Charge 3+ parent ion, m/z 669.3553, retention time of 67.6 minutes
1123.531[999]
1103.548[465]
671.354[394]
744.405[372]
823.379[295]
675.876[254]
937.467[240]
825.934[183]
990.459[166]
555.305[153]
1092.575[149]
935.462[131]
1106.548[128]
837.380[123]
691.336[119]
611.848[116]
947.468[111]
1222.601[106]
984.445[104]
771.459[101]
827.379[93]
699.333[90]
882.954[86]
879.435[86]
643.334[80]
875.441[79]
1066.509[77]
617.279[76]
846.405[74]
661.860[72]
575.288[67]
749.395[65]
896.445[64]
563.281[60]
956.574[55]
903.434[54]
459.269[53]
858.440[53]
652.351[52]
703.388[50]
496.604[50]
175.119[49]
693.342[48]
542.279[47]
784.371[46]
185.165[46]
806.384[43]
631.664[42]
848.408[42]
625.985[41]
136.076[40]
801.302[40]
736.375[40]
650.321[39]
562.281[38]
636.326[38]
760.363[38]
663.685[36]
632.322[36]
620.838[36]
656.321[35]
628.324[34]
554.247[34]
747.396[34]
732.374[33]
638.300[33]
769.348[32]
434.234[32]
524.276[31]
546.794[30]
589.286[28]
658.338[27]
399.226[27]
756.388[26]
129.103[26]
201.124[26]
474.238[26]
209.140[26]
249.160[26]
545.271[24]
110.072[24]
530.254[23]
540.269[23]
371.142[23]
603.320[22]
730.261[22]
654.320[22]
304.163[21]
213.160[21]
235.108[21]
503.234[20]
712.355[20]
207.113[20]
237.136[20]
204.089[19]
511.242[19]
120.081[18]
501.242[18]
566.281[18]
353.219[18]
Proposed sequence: LGANYHQIPVNRPWNAR [99%]
Monoisotopic mass: 2005.0395 Da; Share of listed intensity explained: 23%; Protein match: Peroxisomal catalase (Q9XZD5); Location: 355-371; Taxon: Toxoplasma gondii
What each peak is:
imm H 110.072
imm Y 136.076
y1 175.119
b5-H2O 501.242
y9-NH3++ 546.794
y9++ 555.305
y10++ 611.848
a6 628.324
y16+++ 631.664
b6-H2O 638.300
y5 643.334
b6 656.321
parent-NH3+++ 663.685
y11++ 675.876
y12++ 744.405
b7 784.371
y13++ 825.934
y14++ 882.954
y7-NH3 896.445
y9-NH3 1092.575

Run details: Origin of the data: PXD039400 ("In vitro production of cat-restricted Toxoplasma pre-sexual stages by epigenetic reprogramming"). Species in the dataset: Homo sapiens and Toxoplasma gondii RH. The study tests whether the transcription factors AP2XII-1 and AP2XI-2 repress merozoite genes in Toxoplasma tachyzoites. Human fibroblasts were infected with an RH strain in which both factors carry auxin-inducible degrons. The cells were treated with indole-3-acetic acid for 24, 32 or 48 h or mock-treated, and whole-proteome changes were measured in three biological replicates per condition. The sample: strain: RH AP2XII-1 mAID / AP2XI-2 mAID; material: infected human foreskin fibroblast cells; genotype: AP2XII-1 and AP2XI-2 conditional double knockdown (auxin-inducible degron); treatment: indole-3-acetic acid (AP2 depletion); time: 48 h; medium: DMEM with 10% fetal bovine serum. Cleaved with trypsin. Tandem mass spectra were obtained on Q Exactive HF.